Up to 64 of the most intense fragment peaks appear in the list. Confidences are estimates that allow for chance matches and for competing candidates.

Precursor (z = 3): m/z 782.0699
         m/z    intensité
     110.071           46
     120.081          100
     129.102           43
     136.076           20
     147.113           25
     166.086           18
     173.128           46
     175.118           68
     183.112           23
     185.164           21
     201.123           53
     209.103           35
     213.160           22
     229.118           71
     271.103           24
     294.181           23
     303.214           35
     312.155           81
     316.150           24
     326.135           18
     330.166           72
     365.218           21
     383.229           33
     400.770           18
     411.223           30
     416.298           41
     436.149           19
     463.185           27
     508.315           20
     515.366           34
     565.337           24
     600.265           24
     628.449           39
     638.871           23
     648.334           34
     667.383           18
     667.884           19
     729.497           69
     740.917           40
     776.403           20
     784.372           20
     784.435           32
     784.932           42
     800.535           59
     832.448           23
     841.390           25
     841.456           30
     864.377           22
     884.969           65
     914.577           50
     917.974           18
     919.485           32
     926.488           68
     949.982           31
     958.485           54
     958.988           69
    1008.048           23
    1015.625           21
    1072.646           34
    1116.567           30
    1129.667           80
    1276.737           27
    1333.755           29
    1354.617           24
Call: IDTVM[Oxidation]SNSFGFGGTNATLVLKR - probable, 85% / LDTVM[Oxidation]SNSFGFGGTNATLVLKR - outside chance, 15%
Mass alone cannot separate the I and L versions.
Formula: C102H166N28O33S | Intensity explained: 73% | Order not fixed by the main ion series: I1-D2
Ion assignments (top candidate): 120.081 -> imm. F; 175.118 -> y1; 185.164 -> int(LV-CO); 201.123 -> a2; 213.160 -> int(LV); 229.118 -> b2; 303.214 -> y2; 312.155 -> b3-H2O; 316.150 -> int(DTV); 330.166 -> b3; 400.770 -> y7++; 411.223 -> b4-H2O; 416.298 -> y3; 436.149 -> int(M[Oxidation]SNS); 463.185 -> int(DTVM[Oxidation]); 508.315 -> y9++; 515.366 -> y4; 565.337 -> y11++; 628.449 -> y5; 638.871 -> y12++; 667.383 -> y13++; 667.884 -> y13++ iso1; 729.497 -> y6; 740.917 -> y14++; 784.435 -> y15++; 784.932 -> y15++ iso1; 800.535 -> y7; 832.448 -> y16-H2O++; 841.456 -> y16++; 864.377 -> b8; 884.969 -> y17++; 914.577 -> y8; 926.488 -> y18-CH4SO++; 949.982 -> y18-NH3++; 958.485 -> y18++; 958.988 -> y18++ iso1; 1015.625 -> y9; 1072.646 -> y10; 1129.667 -> y11; 1276.737 -> y12; 1333.755 -> y13

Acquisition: Sample details: material: biological traces on historical clothing; extract: SDS-PAGE single band, trypsin digest. Cleaved with trypsin. Data were collected on Orbitrap Astral.